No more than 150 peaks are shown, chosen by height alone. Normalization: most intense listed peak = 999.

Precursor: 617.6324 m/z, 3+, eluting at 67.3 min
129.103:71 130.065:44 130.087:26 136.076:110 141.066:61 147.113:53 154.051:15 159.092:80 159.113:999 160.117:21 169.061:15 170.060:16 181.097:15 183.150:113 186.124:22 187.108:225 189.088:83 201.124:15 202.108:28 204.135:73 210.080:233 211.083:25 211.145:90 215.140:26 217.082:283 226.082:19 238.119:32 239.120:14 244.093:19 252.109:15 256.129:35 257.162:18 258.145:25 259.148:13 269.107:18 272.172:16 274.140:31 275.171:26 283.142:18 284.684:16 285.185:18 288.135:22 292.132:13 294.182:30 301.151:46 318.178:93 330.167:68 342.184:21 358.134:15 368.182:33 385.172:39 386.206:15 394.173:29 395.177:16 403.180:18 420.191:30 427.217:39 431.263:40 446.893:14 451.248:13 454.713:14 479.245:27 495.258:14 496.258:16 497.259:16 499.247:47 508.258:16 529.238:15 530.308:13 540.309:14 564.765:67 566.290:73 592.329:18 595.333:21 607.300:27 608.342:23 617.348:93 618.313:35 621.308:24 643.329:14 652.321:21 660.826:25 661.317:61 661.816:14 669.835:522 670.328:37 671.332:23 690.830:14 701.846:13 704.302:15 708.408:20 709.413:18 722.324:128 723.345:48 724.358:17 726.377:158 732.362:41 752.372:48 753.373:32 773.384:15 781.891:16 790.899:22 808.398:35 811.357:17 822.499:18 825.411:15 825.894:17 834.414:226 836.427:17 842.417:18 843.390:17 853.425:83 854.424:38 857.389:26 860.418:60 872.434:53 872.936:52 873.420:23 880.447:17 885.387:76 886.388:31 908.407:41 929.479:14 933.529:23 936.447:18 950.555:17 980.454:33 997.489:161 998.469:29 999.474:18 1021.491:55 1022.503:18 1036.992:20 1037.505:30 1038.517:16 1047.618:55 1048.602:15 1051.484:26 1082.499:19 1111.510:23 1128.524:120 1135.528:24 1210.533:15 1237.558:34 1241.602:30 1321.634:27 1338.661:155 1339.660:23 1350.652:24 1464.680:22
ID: (+27.99)-ASGNIHNYLTWYQQK (0.35)
Fragment annotation: 147.113: y1; 275.171: y2; 566.290: y4; 752.372: y5; 853.425: y6; 427.217: y6++; 690.830: y10++; 244.093: b3; 358.134: b4; 722.324: b7; 885.387: b8; 998.469: b9; 129.103: y1-H2O; 130.087: y1-NH3; 257.162: y2-H2O; 258.145: y2-NH3; 386.206: y3-NH3; 368.182: y5-NH3++; 169.061: b2-H2O; 226.082: b3-H2O; 980.454: b9-H2O; 1082.499: b10-NH3; 857.389: a8; 136.076: imm Y; 159.092: imm W; 753.373: y5 iso1; 854.424: y6 iso1; 886.388: b8 iso1; 999.474: b9 iso1

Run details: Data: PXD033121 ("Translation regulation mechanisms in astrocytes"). Taxonomy: Mus musculus. Protein cleavage by trypsin. Run on Q Exactive HF, fragmented with HCD.